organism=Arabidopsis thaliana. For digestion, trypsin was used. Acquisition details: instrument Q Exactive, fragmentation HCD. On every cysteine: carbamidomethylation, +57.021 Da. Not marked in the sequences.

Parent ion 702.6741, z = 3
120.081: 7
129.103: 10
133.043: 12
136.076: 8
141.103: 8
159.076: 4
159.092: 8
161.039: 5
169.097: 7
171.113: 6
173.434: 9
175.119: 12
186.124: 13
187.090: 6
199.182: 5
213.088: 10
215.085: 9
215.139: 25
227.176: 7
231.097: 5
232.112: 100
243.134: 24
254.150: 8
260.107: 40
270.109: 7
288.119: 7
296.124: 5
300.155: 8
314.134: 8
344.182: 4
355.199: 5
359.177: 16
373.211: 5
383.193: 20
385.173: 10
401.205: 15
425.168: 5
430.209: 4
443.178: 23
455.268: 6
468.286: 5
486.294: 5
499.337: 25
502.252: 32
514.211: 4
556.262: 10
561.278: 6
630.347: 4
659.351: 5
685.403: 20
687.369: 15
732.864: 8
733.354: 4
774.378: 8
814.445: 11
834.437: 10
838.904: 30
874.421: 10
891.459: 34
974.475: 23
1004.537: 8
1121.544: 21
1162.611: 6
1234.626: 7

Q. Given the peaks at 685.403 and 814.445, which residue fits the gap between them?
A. The spacing comes out at 129.042. That corresponds to glutamate (E), residue mass 129.043.

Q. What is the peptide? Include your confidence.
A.
1) CVVAPDTEIFCEGEPVKR | high, 99%

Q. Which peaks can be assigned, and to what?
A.
| m/z | ion |
|---|---|
| 232.112 | a2 |
| 260.107 | b2 |
| 838.904 | y14(2+) |
| 499.337 | y4 |
| 215.139 | internal EI-CO |
| 243.134 | internal EI |
| 974.475 | y8 |
| 443.178 | internal PDTE |
| 1121.544 | y9 |
| 685.403 | y6 |
| 383.193 | internal VAPD |
| 359.177 | b3 |
| 133.043 | a1 |
| 175.119 | y1 |
| 814.445 | y7 |
| 874.421 | y15(2+) |
| 556.262 | internal PDTEI |
| 385.173 | internal APDT |
| 213.088 | internal PD |
| 141.103 | internal AP-CO |
| 314.134 | internal PDT |
| 732.864 | y12(2+) |
| 120.081 | imm F |
| 169.097 | internal AP |
| 1234.626 | y10 |
| 561.278 | y9(2+) |
| 171.113 | internal VA |
| 231.097 | internal TE |
| 296.124 | internal PDT-H2O |
| 430.209 | b4 |
| 344.182 | internal TEI |

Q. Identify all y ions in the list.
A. y1, y4, y6, y7, y8, y9, y10, y12, y14 and y15.

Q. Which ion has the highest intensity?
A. m/z 232.112 is a2: the first 2 residues (CV), charge 1+, minus CO.

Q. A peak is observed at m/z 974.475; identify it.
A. m/z 974.475 is identified as y8, representing the last 8 residues (CEGEPVKR), charge 1+.